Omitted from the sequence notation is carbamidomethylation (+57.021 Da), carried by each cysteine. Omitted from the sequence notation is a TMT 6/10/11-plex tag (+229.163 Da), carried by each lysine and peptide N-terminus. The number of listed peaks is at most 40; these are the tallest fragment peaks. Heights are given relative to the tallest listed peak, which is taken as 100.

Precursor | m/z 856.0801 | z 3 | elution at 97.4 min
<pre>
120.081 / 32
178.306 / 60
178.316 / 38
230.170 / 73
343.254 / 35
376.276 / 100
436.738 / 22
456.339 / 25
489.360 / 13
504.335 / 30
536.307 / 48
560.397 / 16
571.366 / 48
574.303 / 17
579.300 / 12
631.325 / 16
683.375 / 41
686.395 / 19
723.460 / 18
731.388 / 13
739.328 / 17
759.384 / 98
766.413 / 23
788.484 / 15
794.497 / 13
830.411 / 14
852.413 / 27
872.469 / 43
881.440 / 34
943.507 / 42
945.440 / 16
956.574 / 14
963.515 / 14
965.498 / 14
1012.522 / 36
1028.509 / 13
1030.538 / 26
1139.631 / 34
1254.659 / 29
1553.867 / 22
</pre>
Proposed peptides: {"SQEGQLASLEDSFDM[Oxidation]FCK": "99%"}
Elemental formula: C104[13C]8H174N24[15N]2O38S2
Precursor error: +2.0 ppm
Explained intensity: 58%
Bonds covered: 11 of 17
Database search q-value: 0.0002
Peaks accounted for: 376.276 (y1), 536.307 (y2), 683.375 (y3), 830.411 (y4), 945.440 (y5), 574.303 (b3), 631.325 (b4), 759.384 (b5), 872.469 (b6), 943.507 (b7), 1030.538 (b8), 766.413 (y4-CH4SO), 881.440 (y5-CH4SO), 1028.509 (y6-CH4SO), 1012.522 (b8-H2O), 1254.659 (b10-H2O), 731.388 (a5), 120.081 (imm(F)), 230.170 (tag ion)

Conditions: This sample is of Arabidopsis thaliana origin. Sample details: strain: Col-4; material: seedlings; genotype: wild type; medium: half-strength Murashige and Skoog, 1% sucrose, agar; fraction: 5. Enzymatic digestion was performed using trypsin. Fragmentation by HCD; spectra measured on Orbitrap Fusion Lumos.